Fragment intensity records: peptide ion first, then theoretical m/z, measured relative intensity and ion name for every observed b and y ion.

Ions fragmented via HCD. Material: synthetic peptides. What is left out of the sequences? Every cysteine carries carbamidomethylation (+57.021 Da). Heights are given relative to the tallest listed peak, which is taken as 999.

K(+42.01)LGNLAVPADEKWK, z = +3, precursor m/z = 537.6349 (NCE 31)
147.113 20 y1
284.197 50 b2
320.195 50 b6++
333.192 50 y2
341.218 30 b3
437.227 759 y7++
455.261 150 b4
461.287 50 y3
486.761 40 y8++
568.345 410 b5
590.330 60 y4
639.382 340 b6
705.357 120 y5
738.451 40 b7
776.394 180 y6
873.446 999 y7
972.515 80 y8
1043.552 20 y9

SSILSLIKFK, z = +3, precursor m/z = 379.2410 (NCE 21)
147.113 40 y1
175.071 410 b2
268.184 20 y4++
288.155 30 b3
294.181 70 y2
324.726 40 y5++
368.242 180 y6++
401.239 20 b4
422.276 120 y3
424.784 879 y7++
481.326 999 y8++
524.842 559 y9++
535.360 210 y4
648.444 170 y5
735.476 859 y6
848.560 300 y7

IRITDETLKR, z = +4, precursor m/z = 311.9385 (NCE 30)
175.119 999 y1
208.653 107 y3++
242.666 18 b4++
259.176 303 y4++
270.192 981 b2
303.214 892 y2
323.698 214 y5++
377.888 410 y9+++
381.211 482 y6++
383.277 161 b3
416.298 874 y3
431.735 250 y7++
488.277 71 y8++
517.346 999 y4
646.388 392 y5
761.415 268 y6
862.463 89 y7

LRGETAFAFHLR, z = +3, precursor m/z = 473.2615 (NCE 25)
175.119 90 y1
213.135 160 y3++
270.192 10 b2
279.156 10 b5++
286.669 330 y4++
288.203 160 y2
314.674 80 b6++
322.187 320 y5++
388.208 120 b7++
395.722 350 y6++
423.727 100 b8++
425.262 539 y3
431.240 50 y7++
456.257 90 b4
497.261 20 b9++
557.304 190 b5
565.791 90 b10++
572.330 839 y4
574.796 40 y10++
622.333 50 b11++
628.341 999 b6
643.367 789 y5
775.410 440 b7
790.436 250 y6
846.447 350 b8
861.473 10 y7
993.515 110 b9

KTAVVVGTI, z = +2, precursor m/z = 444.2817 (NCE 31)
132.102 999 y1
230.150 80 b2
233.150 413 y2
290.171 80 y3
299.700 57 b6++
301.187 46 b3
328.211 23 b7++
378.734 23 b8++
400.255 310 b4
488.308 23 y5
499.324 884 b5
598.392 368 b6
655.414 425 b7
756.461 253 b8

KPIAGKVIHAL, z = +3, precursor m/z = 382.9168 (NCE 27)
132.102 120 y1
203.139 170 y2
226.155 30 b2
276.679 70 y5++
339.239 40 b3
340.198 210 y3
340.726 20 y6++
347.734 20 b7++
369.237 20 y7++
404.276 30 b8++
404.756 100 y8++
410.276 40 b4
453.282 290 y4
461.298 110 y9++
467.298 140 b5
472.806 220 b9++
508.324 100 b10++
509.824 999 y10++
552.350 150 y5
595.393 70 b6
680.445 30 y6
737.467 80 y7
808.504 310 y8
921.588 50 y9

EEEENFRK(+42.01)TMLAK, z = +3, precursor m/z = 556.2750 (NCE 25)
147.113 50 y1
218.150 60 y2
259.092 90 b2
331.234 40 y3
445.268 180 y7++
462.274 60 y4
518.802 410 y8++
563.322 70 y5
575.824 709 y9++
640.345 789 y10++
704.866 999 y11++
733.428 50 y6
769.388 90 y12++

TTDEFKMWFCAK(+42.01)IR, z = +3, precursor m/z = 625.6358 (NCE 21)
203.103 170 b2
288.203 10 y2
318.130 20 b3
345.192 50 y5++
418.726 60 y6++
447.172 30 b4
458.309 30 y3
520.231 30 b8++
529.346 80 y4
577.286 10 y8++
593.766 30 b9++
641.333 40 y9++
673.781 20 b10++
689.376 160 y5
714.868 150 y10++
779.389 130 y11++
836.445 70 y6
836.902 999 y12++
853.376 10 b7
887.426 110 y13++
1022.524 10 y7
1039.455 40 b8
1153.565 20 y8
1186.524 30 b9

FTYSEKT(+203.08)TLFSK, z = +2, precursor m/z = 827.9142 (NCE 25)
147.113 330 y1
234.145 819 y2
249.123 500 b2
381.213 470 y3
412.187 120 b3
628.261 140 b5
703.856 999 y10++
756.356 120 b6
899.472 210 y6
1027.567 350 y7
1243.642 150 y9
1406.705 150 y10